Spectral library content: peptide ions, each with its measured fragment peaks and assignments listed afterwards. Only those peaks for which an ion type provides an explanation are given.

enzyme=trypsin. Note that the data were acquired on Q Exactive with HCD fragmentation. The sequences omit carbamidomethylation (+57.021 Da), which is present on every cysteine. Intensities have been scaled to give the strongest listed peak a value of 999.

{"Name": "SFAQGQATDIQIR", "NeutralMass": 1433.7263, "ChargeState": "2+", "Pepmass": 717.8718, "peak_list": [[101.071, 215, "immonium Q"], [120.081, 250, "immonium F"], [175.119, 500, "y1"], [186.087, 121, "QG internal"], [200.103, 315, "AQ internal"], [207.112, 917, "a2"], [235.107, 823, "b2"], [257.124, 113, "AQG internal"], [288.201, 128, "y2"], [306.144, 238, "b3"], [416.260, 308, "y3"], [529.345, 311, "y4"], [556.299, 135, "y10-H2O++"], [644.372, 190, "y5"], [745.420, 431, "y6"], [816.455, 672, "y7"], [944.515, 215, "y8"], [1001.534, 999, "y9"], [1112.562, 109, "y10-NH3"], [1129.591, 145, "y10"], [1200.641, 117, "y11"]]}
Posterior probability: 0.99

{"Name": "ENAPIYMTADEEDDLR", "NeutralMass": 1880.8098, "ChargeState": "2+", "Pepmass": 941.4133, "peak_list": [[136.075, 384, "immonium Y"], [175.119, 344, "y1"], [183.149, 843, "PI-CO internal"], [211.144, 411, "PI internal"], [216.098, 118, "a2"], [226.082, 360, "b2-H2O"], [244.093, 538, "b2"], [288.202, 783, "y2"], [315.133, 154, "b3"], [374.209, 180, "PIY internal"], [385.212, 90, "y3-H2O"], [507.256, 148, "b5-H2O"], [518.253, 128, "y4"], [776.340, 328, "y6"], [868.383, 99, "y15-NH3++"], [891.375, 343, "y7"], [962.421, 195, "y8"], [1063.463, 919, "y9"], [1194.487, 755, "y10"], [1357.562, 999, "y11"], [1567.693, 582, "y13"]]}
Posterior probability: 0.99

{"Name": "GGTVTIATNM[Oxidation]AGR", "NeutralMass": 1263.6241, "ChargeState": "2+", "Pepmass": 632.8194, "peak_list": [[173.129, 278, "TV-CO internal"], [175.119, 468, "y1"], [198.087, 394, "b3-H2O"], [201.123, 226, "TV internal"], [216.098, 486, "b3"], [232.140, 76, "y2"], [297.154, 309, "b4-H2O"], [315.168, 89, "b4"], [398.201, 297, "b5-H2O"], [564.255, 164, "y5"], [665.299, 410, "y6"], [672.343, 572, "y7-CH4SO"], [736.340, 999, "y7"], [785.426, 226, "y8-CH4SO"], [849.426, 454, "y8"], [886.479, 359, "y9-CH4SO"], [950.467, 594, "y9"]]}
Posterior probability: 0.99